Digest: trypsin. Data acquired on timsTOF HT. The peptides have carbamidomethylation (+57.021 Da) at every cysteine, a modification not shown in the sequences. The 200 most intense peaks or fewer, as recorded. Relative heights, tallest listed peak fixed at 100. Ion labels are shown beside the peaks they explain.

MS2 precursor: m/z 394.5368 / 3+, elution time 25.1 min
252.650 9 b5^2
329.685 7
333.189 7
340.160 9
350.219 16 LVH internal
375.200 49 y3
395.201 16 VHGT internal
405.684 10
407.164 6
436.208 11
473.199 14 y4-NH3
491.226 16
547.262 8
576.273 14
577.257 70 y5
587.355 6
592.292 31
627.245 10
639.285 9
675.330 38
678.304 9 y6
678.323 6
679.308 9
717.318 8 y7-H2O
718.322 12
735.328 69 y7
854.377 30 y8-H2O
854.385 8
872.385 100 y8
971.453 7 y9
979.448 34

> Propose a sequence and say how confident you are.
PLVHGTSN[+0.9840]EAR (confident)